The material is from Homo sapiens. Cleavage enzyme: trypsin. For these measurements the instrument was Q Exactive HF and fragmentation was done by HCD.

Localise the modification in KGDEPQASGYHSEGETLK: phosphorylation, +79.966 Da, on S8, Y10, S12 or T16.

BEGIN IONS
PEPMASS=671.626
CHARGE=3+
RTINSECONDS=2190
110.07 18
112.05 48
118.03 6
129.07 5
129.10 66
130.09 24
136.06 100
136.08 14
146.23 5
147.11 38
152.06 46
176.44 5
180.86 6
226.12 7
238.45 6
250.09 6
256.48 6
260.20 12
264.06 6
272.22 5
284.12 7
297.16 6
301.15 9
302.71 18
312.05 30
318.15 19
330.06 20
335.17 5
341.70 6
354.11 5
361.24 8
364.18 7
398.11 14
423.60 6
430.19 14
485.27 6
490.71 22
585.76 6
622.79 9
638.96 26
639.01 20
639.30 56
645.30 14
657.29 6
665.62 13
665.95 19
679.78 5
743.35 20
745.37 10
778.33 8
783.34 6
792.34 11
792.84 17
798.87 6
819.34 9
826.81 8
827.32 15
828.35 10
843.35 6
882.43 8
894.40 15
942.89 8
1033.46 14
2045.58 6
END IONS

There is a fit between y8 2+ at 490.71, b11 2+ at 585.76 and b10 at 1033.46 and S12, and none between y8 2+ at 490.71, b11 2+ at 585.76 and b10 at 1033.46 and Y10. When tested against y8 2+ at 490.71, b11 2+ at 585.76 and b10 at 1033.46, the placement at S12 holds and the placement at S8 does not. Judged by y3 at 361.24 and b15 2+ at 826.81, the fit is to S12 and not to T16. The answer is S12, corresponding to KGDEPQASGYHS[Phospho]EGETLK.

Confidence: very high
Identified fragments: y1 = 147.11, y2 = 260.20, y3 = 361.24, y7 = 843.35, y8 2+ = 490.71, y12 2+ = 679.78, y14 2+ = 792.34, y17 2+ = 942.89, b3 = 301.15, b4 = 430.19, b10 = 1033.46, b11 2+ = 585.76, b15 2+ = 826.81, y1-H2O = 129.10, y1-NH3 = 130.09, y7-H3PO4 = 745.37, y8-H3PO4 = 882.43, y14-H3PO4 2+ = 743.35, y14-H2O 2+ = 783.34, b3-NH3 = 284.12, b16-H3PO4 2+ = 828.35, parent-H3PO4 3+ = 638.96, parent-H2O 3+ = 665.62, parent-NH3 3+ = 665.95, int PQA = 297.16, imm. H = 110.07, imm. Y = 136.08, parent-H3PO4 3+ M+1 = 639.30, y14 2+ M+1 = 792.84, b15 2+ M+1 = 827.32